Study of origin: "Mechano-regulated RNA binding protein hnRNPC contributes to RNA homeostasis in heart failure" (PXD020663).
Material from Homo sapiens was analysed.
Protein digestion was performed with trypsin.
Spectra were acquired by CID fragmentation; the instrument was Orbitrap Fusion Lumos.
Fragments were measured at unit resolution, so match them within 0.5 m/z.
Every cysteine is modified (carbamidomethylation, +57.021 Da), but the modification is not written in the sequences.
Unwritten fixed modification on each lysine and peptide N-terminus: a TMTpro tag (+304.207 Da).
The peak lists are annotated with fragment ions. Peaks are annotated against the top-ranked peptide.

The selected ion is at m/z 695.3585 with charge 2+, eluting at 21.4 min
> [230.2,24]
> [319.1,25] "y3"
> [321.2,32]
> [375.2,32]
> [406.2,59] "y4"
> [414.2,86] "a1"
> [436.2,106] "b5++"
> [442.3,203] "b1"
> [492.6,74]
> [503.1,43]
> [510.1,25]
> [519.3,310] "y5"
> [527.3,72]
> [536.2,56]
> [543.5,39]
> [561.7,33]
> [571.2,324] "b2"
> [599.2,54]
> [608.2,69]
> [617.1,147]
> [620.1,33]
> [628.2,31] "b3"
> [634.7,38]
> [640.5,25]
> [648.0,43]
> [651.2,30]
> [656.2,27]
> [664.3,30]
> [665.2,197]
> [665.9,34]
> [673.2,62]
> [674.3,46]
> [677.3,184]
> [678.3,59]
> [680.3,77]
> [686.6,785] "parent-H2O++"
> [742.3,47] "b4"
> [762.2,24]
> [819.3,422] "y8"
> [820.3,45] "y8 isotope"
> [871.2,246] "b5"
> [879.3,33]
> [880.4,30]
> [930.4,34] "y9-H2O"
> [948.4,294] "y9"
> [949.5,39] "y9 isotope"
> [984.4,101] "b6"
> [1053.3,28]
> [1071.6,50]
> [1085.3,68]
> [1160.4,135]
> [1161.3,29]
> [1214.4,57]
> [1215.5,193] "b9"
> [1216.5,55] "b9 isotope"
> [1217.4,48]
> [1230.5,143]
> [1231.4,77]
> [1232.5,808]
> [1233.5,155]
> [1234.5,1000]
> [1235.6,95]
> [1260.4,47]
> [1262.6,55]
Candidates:
1. HEGNEISSGR	very strong, 99%
Precursor error: +4.0 ppm | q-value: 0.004 | Source protein: Titin (TTN, Q8WZ42) | Position in protein: 8644-8653 | Organism: Homo sapiens | Precursor neutral mass: 1388.702 Da | Order not shown by the fragments: S8-G9